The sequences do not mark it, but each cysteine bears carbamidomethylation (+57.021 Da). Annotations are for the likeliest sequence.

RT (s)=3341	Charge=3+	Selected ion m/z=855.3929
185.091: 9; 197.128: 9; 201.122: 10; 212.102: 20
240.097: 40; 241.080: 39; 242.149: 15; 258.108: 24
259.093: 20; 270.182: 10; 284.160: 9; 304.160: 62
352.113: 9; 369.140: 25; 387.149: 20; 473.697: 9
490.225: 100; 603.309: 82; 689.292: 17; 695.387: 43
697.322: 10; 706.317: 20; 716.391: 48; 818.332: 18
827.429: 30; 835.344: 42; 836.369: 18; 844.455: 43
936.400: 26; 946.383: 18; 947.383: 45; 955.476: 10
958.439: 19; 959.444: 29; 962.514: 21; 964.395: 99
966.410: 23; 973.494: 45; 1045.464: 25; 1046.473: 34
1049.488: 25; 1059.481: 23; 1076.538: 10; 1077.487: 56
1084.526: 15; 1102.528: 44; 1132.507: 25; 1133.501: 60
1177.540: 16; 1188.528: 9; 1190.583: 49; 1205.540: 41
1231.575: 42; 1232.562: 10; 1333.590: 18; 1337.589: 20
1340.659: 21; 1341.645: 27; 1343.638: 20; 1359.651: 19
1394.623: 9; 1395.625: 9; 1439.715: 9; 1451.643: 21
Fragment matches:
304.160 y2 +ER
490.225 y4 +GE
603.309 y5 +L
716.391 y6 +L
844.455 y7 +Q
973.494 y8 +E
1102.528 y9 +E
1231.575 y10 +E
1359.651 y11 +Q
706.317 b5
835.344 b6 +E
964.395 b7 +E
1077.487 b8 +L
1205.540 b9 +Q
1333.590 b10 +Q
827.429 y7-NH3
955.476 y8-H2O
1084.526 y9-H2O
1341.645 y11-H2O
689.292 b5-NH3
818.332 b6-NH3
946.383 b7-H2O
947.383 b7-NH3
473.697 b7-H2O++
1059.481 b8-H2O
1188.528 b9-NH3
936.400 a7
1049.488 a8
1177.540 a9
240.097 internal QE-H2O
241.080 internal EE-H2O
242.149 internal LQ
258.108 internal QE
259.093 internal EE
369.140 internal QEE-H2O
387.149 internal QEE
Hits:
1. QYREEEELQQEEEQLLGEER, 99%
Calculated mass: 2563.1674 Da
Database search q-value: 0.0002
Source protein: Trichohyalin (TCHH, Q07283)
Protein positions: 1049-1068
Protein's organism: Homo sapiens
Measured neutral mass: 2563.157 Da

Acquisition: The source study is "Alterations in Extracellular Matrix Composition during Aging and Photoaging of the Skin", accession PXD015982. Sample organism: Homo sapiens. The sample: material: skin, forearm (sun-exposed). Proteolytic enzyme: trypsin. Spectra from LTQ Orbitrap Velos.